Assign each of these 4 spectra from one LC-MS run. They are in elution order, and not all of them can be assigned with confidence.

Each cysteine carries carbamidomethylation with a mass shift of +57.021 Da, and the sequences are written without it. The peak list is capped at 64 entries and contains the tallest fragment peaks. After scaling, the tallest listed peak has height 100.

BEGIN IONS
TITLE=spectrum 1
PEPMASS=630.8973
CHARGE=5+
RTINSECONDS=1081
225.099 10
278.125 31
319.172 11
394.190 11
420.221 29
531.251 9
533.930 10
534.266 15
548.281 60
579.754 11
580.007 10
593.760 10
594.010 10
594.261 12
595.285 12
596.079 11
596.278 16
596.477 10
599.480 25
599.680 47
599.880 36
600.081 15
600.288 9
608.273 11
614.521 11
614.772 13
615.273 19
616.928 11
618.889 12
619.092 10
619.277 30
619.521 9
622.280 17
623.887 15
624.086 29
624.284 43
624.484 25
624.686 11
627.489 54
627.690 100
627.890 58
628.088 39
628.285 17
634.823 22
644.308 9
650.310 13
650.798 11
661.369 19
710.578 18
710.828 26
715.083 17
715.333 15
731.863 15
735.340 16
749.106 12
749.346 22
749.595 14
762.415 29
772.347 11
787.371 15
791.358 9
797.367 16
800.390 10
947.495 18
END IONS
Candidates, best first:
- RHQTTHGQTGDTTEHGHPSHGQTIQTGSR as its M+1 isotope, 0.85
Explained peaks: 319.17 y3, 420.22 y4, 531.25 y5-NH3, 533.93 y15+++, 534.27 y10-NH3++, 548.28 y5, 599.48 y28^5, 599.68 y28^5 M+1, 599.88 y28^5 M+2, 600.08 y28^5 M+3, 634.82 y12++, 644.31 y18+++, 661.37 y6, 731.86 y14++, 735.34 y21+++, 762.42 y7, 800.39 y15++, 947.50 y9

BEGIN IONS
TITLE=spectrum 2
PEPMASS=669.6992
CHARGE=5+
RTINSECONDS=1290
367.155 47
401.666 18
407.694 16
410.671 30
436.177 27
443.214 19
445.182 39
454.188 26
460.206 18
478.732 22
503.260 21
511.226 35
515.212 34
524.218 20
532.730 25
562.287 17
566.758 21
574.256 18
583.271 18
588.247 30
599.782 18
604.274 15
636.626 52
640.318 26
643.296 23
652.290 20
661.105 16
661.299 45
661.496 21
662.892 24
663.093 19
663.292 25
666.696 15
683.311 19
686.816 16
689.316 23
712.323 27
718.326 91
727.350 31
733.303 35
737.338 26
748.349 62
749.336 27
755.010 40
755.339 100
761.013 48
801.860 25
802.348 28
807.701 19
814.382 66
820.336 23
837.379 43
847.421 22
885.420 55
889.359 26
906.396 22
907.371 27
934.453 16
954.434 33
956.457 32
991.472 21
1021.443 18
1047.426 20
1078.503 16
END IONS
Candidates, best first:
- AGHGHSADSSRQSGTPHAETSSGGQAASSHEQAR as its M+1 isotope, 0.60
- AGHGHSADSSRQ(+0.98)SGTPHAETSSGGQAASSHEQAR, 0.35
Explained peaks for the leading candidate: 367.16 b8++, 401.67 b9-H2O++, 407.69 y7++, 410.67 b9++, 443.21 y8++, 445.18 b10-H2O++, 454.19 b10++, 460.21 b5, 478.73 y9++, 503.26 y4, 599.78 y12++, 604.27 y18+++, 636.63 y19+++, 640.32 y5, 643.30 y13++, 686.82 y14++, 689.32 y21+++, 718.33 y22+++, 727.35 y6, 733.30 b8, 737.34 y15++, 761.01 y23+++, 801.86 y16++, 814.38 y7, 820.34 b9, 837.38 y17++, 885.42 y8, 889.36 b10-H2O, 907.37 b10, 954.43 y19++, 956.46 y9, 1021.44 b21-NH3++

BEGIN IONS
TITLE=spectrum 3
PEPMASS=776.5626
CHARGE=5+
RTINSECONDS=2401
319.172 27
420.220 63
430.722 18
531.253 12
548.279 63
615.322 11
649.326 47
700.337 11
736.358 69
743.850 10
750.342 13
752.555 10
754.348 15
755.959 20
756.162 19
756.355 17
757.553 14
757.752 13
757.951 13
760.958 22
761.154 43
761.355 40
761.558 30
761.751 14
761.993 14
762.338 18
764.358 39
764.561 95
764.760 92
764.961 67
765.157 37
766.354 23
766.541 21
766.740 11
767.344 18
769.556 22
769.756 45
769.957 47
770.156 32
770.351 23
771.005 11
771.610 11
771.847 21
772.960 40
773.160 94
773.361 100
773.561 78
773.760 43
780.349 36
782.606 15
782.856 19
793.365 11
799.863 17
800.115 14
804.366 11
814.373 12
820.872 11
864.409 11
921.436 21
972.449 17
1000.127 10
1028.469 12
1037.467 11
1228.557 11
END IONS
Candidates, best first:
- Q(+0.98)PGSTVHGRLETTHGQTGDTTRHGHSGYGQSTQTGSR as its M+1 isotope, 0.30
- QPGSTVHGRLETTHGQ(+0.98)TGDTTRHGHSGYGQSTQTGSR as its M+1 isotope, 0.30
- QPGSTVHGRLETTHGQTGDTTRHGHSGYGQSTQTGSR as its M+2 isotope, 0.25
Explained peaks for the leading candidate: 319.17 y3, 420.22 y4, 531.25 y5-NH3, 548.28 y5, 649.33 y6, 736.36 y7, 772.96 prec-NH3^5, 773.16 prec-NH3^5 M+1, 773.36 prec-NH3^5 M+2, 773.56 prec-NH3^5 M+3, 780.35 y15++, 864.41 y8, 972.45 b19-NH3++, 1228.56 y12

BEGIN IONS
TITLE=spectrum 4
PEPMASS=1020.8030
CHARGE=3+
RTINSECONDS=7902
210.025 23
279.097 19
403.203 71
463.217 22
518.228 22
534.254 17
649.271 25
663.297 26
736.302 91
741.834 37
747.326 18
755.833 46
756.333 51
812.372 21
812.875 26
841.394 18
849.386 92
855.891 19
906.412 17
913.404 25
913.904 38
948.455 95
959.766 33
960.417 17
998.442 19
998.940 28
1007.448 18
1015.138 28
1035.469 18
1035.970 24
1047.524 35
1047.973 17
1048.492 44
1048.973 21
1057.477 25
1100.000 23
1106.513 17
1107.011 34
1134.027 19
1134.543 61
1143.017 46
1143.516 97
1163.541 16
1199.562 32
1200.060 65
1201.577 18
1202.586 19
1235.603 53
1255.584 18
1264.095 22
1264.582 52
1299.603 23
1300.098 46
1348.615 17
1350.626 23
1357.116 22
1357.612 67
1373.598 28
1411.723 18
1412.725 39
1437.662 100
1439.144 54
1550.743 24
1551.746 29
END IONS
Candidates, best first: unassigned

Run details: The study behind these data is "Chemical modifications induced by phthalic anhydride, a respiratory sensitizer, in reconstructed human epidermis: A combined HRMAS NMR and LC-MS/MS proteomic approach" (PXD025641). Sample: Homo sapiens. Sample conditions: material: reconstructed human epidermis. Cleaved with trypsin. Which instrument? Q Exactive HF.